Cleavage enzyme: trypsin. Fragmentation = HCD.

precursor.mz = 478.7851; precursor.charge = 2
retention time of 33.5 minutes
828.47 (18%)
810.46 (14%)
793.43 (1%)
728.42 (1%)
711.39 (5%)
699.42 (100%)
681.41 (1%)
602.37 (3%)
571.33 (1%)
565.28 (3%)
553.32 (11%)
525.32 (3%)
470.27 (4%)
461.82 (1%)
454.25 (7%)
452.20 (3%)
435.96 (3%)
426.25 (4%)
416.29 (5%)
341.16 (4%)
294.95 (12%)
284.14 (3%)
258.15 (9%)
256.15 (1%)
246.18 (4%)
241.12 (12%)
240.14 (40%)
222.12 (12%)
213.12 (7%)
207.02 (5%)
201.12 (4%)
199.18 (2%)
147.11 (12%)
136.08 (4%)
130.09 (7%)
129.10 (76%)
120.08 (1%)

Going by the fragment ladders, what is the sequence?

The precursor ion at m/z 478.7851 carries charge 2+, so its neutral mass is 955.556 Da.

The y series is read from the C-terminus and starts from water plus a proton (19.018):
y1 147.11: +128.09 = K
y2 246.18: +99.07 = V
y4 416.29: +170.11 = maybe A + V, or G + L/I; order not shown
y5 602.37: +186.08 = W
y6 699.42: +97.05 = P
y7 828.47: +129.05 = tentatively E
Mass difference, last y ion to MH+: 128.09 = K

b series, read from the N-terminus, beginning at a proton (1.007):
b2 258.15: +257.14 = maybe E + K, or R + T; order not shown
b ion 711.39: +453.24 = a gap (residues unknown)
b ion 810.46: +99.07 = V
The whole peptide (MH+ - H2O) lies 128.09 above the last b ion, matching K

So far the sequence reads K[129.05 Da]PW[170.11 Da]VK, with masses in place of the unread parts.

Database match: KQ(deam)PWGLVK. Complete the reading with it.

Q(deam) weighs 129.043, for the gap of 129.05.
GL weighs 170.106, for the gap of 170.11.
Peptide mass: 955.549 Da (calculated).

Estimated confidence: confident
Peak annotations: 699.42 -> y6, 129.10 -> y1-H2O, 240.14 -> b2-H2O, 828.47 -> y7, 810.46 -> b7, 147.11 -> y1, 241.12 -> b2-NH3, 553.32 -> internal-PWGLV, 258.15 -> b2, 454.25 -> internal-PWGL, 130.09 -> y1-NH3, 711.39 -> b6, 416.29 -> y4, 246.18 -> y2, 341.16 -> internal-PWG, 470.27 -> p-NH3^2+, 284.14 -> internal-PW, 602.37 -> y5, 793.43 -> b7-NH3, 256.15 -> internal-PW-CO